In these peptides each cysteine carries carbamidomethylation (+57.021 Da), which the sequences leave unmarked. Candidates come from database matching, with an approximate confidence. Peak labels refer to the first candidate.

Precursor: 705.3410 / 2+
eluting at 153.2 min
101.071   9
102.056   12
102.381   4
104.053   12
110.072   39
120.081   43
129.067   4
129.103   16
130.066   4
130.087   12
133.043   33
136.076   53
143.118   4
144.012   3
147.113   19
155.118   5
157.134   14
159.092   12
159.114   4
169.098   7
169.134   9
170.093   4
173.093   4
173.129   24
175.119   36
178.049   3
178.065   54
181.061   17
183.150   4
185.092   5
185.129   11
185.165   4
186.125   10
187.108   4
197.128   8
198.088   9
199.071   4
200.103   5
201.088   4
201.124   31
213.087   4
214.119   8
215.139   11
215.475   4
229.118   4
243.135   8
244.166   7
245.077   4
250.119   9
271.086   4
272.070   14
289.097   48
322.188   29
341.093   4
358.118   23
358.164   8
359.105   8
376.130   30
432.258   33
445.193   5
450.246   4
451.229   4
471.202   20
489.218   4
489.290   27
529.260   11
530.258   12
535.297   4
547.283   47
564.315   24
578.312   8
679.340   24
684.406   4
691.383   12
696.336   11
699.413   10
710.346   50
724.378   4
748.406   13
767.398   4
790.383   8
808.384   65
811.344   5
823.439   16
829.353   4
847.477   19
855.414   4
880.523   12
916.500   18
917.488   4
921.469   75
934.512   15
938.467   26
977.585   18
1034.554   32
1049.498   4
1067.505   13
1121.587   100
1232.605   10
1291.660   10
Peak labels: 175.119 (y1 +R), 322.188 (y2 +F), 451.229 (y3 +E), 564.315 (y4 +L), 679.340 (y5 +D), 808.384 (y6 +E), 921.469 (y7 +I), 1034.554 (y8 +L), 1121.587 (y9 +S), 289.097 (b2 +CQ), 376.130 (b3 +S), 489.218 (b4 +L), 547.283 (y4-NH3), 271.086 (b2-H2O), 272.070 (b2-NH3), 358.118 (b3-H2O), 359.105 (b3-NH3), 471.202 (b4-H2O), 133.043 (a1), 696.336 (precursor-H2O^2+), 173.129 (internal SL-CO), 201.124 (internal SL), 215.139 (internal IE-CO), 229.118 (internal DL), 243.135 (internal IE), 245.077 (internal ED), 358.164 (internal IED), 101.071 (imm Q), 102.056 (imm E), 120.081 (imm F)
ID: CQSLIEDLEFR
Certainty: 99%
Next best: -
Molecular formula: C60H96N16O21S
Calculated mass: 1408.6657 Da
Bond coverage: 9 of 10
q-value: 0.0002
From protein: Lamin-B1 (LMNB1, P14731)
Residues: 197-207
Organism: Gallus gallus
Neutral mass: 1408.667 Da
Order not fixed by the main ion series: C1-Q2
Looks chimeric with: NHM(ox)DITTPPLPPVAPEVLR, 3+, precursor 705.04. Ions: 684.406 (y6), 829.353 (b7), 880.523 (y8), 977.585 (y9)

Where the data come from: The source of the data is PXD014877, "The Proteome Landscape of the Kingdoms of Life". Experimental condition: organism: Gallus gallus; fraction: high-pH fraction 7. Enzyme used for proteolysis: trypsin. The measurements used Q Exactive as the mass spectrometer and HCD for fragmentation.